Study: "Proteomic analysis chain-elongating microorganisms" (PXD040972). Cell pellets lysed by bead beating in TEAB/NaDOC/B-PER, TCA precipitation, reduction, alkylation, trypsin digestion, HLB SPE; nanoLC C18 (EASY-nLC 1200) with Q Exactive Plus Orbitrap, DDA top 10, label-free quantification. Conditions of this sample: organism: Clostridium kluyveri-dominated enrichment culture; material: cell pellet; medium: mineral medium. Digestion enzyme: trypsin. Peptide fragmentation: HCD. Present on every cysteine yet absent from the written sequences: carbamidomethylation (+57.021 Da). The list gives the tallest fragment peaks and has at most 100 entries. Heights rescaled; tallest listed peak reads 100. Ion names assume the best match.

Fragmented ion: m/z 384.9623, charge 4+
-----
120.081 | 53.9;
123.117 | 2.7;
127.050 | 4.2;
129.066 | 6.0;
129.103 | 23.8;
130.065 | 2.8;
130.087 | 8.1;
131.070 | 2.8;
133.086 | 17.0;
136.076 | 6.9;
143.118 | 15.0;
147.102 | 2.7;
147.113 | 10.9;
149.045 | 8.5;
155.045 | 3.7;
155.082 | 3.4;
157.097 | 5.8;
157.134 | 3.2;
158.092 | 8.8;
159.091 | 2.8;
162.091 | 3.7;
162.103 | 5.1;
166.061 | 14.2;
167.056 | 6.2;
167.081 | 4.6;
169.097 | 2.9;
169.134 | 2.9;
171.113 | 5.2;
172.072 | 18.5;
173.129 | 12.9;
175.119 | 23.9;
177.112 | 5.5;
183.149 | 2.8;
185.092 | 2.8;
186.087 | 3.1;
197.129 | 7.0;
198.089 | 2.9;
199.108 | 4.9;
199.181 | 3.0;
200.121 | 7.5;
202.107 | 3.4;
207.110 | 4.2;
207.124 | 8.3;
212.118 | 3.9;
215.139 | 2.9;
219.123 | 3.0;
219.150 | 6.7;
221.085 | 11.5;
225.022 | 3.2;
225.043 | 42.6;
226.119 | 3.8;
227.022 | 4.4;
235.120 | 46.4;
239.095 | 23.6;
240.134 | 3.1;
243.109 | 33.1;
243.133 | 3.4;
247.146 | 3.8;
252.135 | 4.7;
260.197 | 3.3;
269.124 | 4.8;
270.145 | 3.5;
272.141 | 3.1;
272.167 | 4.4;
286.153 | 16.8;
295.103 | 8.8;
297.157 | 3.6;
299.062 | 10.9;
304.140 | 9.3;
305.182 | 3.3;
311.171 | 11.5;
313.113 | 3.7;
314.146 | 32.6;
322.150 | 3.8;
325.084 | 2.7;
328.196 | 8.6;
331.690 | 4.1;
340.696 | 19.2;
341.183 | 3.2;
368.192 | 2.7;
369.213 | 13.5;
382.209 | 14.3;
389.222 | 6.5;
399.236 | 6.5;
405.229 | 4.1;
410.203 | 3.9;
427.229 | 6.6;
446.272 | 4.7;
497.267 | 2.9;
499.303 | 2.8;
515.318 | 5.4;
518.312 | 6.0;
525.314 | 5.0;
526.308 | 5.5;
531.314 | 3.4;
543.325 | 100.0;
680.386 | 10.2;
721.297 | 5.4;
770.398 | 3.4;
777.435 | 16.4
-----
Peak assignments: y1+ +R at 175.119 | y4+ +TAV at 446.272 | y5+ +P at 543.325 | y5++ at 272.167 | y6+ +H at 680.386 | y6++ at 340.696 | y7+ +P at 777.435 | y7++ at 389.222 | b2+ +AG at 129.066 | b3+ +N at 243.109 | b4+ +A at 314.146 | b5+ +I at 427.229 | y1-NH3+ at 158.092 | y3-NH3+ at 328.196 | y5-H2O+ at 525.314 | y6-H2O++ at 331.690 | y9-H2O++ at 497.267 | b5-NH3+ at 410.203 | a4+ at 286.153 | a5+ at 399.236 | int PTA-H2O at 252.135 | int PTA at 270.145 | int SPH-H2O at 304.140 | int SPH at 322.150 | int PTAV at 369.213 | F immonium at 120.081
Possible identities:
1. AGNAIVFSPHPTAVR (0.99)
Modifications: none
Elemental formula: C69H109N21O19
Calculated mass: 1535.8209 Da
Precursor error: -0.5 ppm
Bonds covered: 9 of 14
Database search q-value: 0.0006